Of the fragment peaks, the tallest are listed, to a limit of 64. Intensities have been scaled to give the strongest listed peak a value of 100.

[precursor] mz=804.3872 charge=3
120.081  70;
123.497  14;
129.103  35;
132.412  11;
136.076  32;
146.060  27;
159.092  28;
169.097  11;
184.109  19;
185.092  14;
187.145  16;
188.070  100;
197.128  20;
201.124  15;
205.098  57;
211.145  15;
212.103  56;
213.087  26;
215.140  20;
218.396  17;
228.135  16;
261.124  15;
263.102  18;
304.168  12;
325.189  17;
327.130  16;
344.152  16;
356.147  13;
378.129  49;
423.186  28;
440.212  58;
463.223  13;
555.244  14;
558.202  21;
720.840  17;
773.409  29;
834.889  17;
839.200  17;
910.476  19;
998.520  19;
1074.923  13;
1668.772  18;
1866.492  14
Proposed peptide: SGGSSGKLVHTGQEDIDPNLDVW [high, 90%]
Formula: C103H159N29O38 | Calculated mass: 2410.1401 Da | Mass error: -0.1 ppm | Intensity explained: 18% | Cleavages seen: 6 of 22 | Protein match: adenosine deaminase (AFUA_3G15090, Q4WZ26) | Location: 281-303 | Measured neutral mass: 2410.140 Da | Residues the ladder does not order: S1-V9, T11-D15, I16-D17, P18-D21
Peak assignments:
159.09  imm. W
205.10  y1
304.17  y2
720.84  b15²⁺
773.41  b9
834.89  b17²⁺
910.48  b10
1668.77  b17

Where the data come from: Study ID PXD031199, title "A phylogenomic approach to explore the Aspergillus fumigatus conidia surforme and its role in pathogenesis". The sample: material: conidial surface peptides (trypsin shaving); medium: potato dextrose agar. Protein cleavage by trypsin. MS used: Q Exactive HF.